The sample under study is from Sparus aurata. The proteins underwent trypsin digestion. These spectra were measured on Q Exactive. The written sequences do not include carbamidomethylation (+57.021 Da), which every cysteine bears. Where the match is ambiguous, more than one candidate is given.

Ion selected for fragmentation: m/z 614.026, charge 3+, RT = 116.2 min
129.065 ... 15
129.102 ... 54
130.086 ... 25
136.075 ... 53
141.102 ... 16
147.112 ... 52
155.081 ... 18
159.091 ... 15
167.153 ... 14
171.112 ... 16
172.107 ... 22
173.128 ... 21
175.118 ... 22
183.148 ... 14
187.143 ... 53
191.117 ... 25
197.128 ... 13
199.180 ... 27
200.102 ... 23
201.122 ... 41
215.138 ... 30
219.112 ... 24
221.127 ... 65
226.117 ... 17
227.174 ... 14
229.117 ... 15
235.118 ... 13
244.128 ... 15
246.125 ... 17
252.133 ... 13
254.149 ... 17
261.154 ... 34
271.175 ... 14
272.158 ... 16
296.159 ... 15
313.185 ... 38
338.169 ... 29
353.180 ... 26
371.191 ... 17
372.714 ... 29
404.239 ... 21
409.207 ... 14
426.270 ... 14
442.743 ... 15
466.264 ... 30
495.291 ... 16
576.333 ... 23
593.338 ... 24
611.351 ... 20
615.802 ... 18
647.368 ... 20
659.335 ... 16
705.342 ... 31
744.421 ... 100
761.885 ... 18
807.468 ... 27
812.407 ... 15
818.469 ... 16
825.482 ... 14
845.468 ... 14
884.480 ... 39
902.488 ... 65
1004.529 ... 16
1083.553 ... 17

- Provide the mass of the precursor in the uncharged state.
  1839.056 Da, obtained as 3 × (m/z − 1.00728).

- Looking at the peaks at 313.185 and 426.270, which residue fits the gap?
  Peak-to-peak difference 113.085; matches leucine or isoleucine (L/I), residue mass 113.084.

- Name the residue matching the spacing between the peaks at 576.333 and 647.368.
  The difference is 71.035, which corresponds to alanine (A), residue mass 71.037.

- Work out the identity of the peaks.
  - 147.11: y1+
- 261.15: y2+
- 576.33: y5+
- 647.37: y6+
- 744.42: y7+
- 372.71: y7++
- 845.47: y8+
- 902.49: y9+
- 200.10: b2+
- 313.19: b3+
- 426.27: b4+
- 611.35: b7+
- 825.48: b9+
- 129.10: y1-H2O+
- 130.09: y1-NH3+
- 244.13: y2-NH3+
- 884.48: y9-H2O+
- 442.74: y9-H2O++
- 296.16: b3-NH3+
- 466.26: b5-NH3+
- 593.34: b7-H2O+
- 807.47: b9-H2O+
- 172.11: a2+
- 129.07: GA internal
- 171.11: LG internal
- 187.14: LT-CO internal
- 197.13: LT-H2O internal
- 199.18: LL-CO internal
- 215.14: LT internal
- 227.17: LL internal
- 254.15: GLT-H2O internal
- 272.16: GLT internal
- 371.19: TPAT internal

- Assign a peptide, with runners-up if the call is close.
  QALLGAGLTLGTPATTINK
P(correct): 90%

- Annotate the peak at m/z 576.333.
  That peak, m/z 576.333, is y5+: the last 5 residues (TTINK), charge 1+.